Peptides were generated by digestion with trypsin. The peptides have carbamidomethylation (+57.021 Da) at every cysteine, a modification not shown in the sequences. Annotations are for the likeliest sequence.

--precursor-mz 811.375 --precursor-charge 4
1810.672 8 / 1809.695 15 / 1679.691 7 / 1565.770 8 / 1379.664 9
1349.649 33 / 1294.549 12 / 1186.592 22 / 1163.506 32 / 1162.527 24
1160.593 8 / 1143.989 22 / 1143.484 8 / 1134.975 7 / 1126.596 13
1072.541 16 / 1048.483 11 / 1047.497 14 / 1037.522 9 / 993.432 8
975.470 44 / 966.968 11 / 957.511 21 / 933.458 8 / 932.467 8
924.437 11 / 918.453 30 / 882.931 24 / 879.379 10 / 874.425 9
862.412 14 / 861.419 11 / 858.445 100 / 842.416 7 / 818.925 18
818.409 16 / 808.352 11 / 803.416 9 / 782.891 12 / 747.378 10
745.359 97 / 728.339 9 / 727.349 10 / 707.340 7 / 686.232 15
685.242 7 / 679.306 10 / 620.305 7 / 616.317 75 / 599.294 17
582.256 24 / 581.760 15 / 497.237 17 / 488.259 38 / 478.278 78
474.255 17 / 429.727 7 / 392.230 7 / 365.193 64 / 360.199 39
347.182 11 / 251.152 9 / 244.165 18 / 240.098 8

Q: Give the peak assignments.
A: 251.152 -> IH internal | 347.182 -> b3-H2O+ | 360.199 -> y3+ | 365.193 -> b3+ | 429.727 -> y7++ | 478.278 -> b4+ | 488.259 -> y4+ | 581.760 -> b11++ | 599.294 -> y5-NH3+ | 616.317 -> y5+ | 727.349 -> y6-H2O+ | 728.339 -> y6-NH3+ | 745.359 -> y6+ | 782.891 -> y13++ | 818.409 -> y14++ | 858.445 -> y7+ | 861.419 -> b8+ | 874.425 -> y15-NH3++ | 882.931 -> y15++ | 918.453 -> y16++ | 932.467 -> b9+ | 957.511 -> y8+ | 966.968 -> y17-NH3++ | 975.470 -> y17++ | 1047.497 -> b10+ | 1072.541 -> y9+ | 1134.975 -> b21-NH3++ | 1143.484 -> b21++ | 1186.592 -> y10+ | 1349.649 -> y11+

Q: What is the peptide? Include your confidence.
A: NIHIPNGDADDMNAEASKYNDVLEQQGQR
Estimated probability: 0.99

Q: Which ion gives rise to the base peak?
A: The peak at m/z 858.445 comes from y7+, that is, the last 7 residues (LEQQGQR), charge 1+.